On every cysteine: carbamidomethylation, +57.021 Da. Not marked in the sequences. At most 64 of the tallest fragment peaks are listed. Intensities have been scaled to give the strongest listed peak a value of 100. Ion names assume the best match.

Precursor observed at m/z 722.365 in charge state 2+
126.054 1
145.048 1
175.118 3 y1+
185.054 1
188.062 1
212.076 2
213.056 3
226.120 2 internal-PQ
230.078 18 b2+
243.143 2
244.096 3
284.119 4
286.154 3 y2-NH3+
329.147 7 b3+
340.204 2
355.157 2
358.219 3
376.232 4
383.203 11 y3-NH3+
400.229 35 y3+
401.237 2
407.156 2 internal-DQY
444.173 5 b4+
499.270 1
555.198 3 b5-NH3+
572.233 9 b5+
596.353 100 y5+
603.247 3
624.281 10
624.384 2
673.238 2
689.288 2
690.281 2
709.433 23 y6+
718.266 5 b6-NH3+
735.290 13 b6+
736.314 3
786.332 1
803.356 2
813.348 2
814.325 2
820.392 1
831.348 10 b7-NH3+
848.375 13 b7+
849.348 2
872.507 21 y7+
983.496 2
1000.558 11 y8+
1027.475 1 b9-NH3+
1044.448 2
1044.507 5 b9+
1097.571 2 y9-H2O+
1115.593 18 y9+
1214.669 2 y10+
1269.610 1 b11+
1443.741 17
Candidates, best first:
1. DNVDQYIPVPQR - very high
Mods: none
Explained intensity: 79%
Cleavage: one end was not made by the enzyme

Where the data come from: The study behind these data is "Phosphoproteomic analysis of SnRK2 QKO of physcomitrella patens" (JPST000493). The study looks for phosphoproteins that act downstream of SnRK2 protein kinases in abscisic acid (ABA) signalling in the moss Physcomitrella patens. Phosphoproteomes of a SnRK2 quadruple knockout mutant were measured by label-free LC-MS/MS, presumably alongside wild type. The sample: organism: Physcomitrella patens. The protein sample was treated with trypsin for digestion. The instrument in this experiment was TripleTOF 5600.